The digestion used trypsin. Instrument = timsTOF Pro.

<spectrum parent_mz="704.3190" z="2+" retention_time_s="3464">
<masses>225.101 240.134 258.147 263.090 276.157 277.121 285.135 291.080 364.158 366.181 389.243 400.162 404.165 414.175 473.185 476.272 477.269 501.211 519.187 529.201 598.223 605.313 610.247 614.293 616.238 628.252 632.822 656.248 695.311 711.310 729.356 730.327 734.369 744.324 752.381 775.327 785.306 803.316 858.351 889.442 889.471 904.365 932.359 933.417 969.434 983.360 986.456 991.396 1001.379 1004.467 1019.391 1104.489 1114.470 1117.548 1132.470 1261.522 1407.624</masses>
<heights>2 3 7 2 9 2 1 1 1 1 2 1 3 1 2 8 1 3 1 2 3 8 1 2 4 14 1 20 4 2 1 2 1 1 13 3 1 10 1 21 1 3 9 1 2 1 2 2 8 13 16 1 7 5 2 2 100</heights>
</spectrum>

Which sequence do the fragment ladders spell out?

Charge 2+ and m/z 704.3190 put the neutral mass of the precursor at 1406.623 Da.

y ions, from the C-terminus, starting at water plus a proton (19.018):
y2 276.157: +257.139 = a gap (could be E + K, or R + T, in either order)
y3 389.243: +113.086 = L/I
y4 476.272: +87.029 = S
y5 605.313: +129.041 = E
y6 752.381: +147.068 = F
y7 889.442: +137.061 = H
y8 1004.467: +115.025 = D
y9 1117.548: +113.081 = L/I
Going from the last y ion to the whole peptide (MH+): 290.08 = a gap, not read here

b series | from N-terminus | start H+ (1.007):
b? 291.080: +290.073 = a gap, not read here
b? 404.165: +113.085 = L/I
b? 519.187: +115.022 = D
b? 656.248: +137.061 = H
b? 803.316: +147.068 = F
b? 932.359: +129.043 = E
b? 1019.391: +87.032 = S
b? 1132.470: +113.079 = L/I
b? 1261.522: +129.052 = E
End of the b ladder to MH+ - H2O: 128.10 = K

That gives <290.073>LDHFESLEK; these steps do not settle the rest. Any L could be I.

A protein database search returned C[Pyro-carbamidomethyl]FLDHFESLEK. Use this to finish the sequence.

290.073 Da is C[Pyro-carbamidomethyl]F, whose residues add up to 290.073.
Total: 1406.618 Da calculated, 1406.623 Da from the precursor.

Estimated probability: 90%
Assigned peaks:
| m/z | ion |
|---|---|
| 258.147 | y2-H2O+ |
| 276.157 | y2+ |
| 285.135 | HF internal |
| 291.080 | b2+ |
| 389.243 | y3+ |
| 400.162 | DHF internal |
| 404.165 | b3+ |
| 414.175 | HFE internal |
| 476.272 | y4+ |
| 501.211 | HFES internal |
| 519.187 | b4+ |
| 529.201 | DHFE internal |
| 605.313 | y5+ |
| 628.252 | a5+ |
| 632.822 | y10++ |
| 656.248 | b5+ |
| 695.311 | p-H2O++ |
| 734.369 | y6-H2O+ |
| 752.381 | y6+ |
| 775.327 | a6+ |
| 785.306 | b6-H2O+ |
| 803.316 | b6+ |
| 889.442 | y7+ |
| 904.365 | a7+ |
| 932.359 | b7+ |
| 986.456 | y8-H2O+ |
| 991.396 | a8+ |
| 1001.379 | b8-H2O+ |
| 1004.467 | y8+ |
| 1019.391 | b8+ |
| 1114.470 | b9-H2O+ |
| 1117.548 | y9+ |
| 1132.470 | b9+ |
| 1261.522 | b10+ |
| 1407.624 | p+ |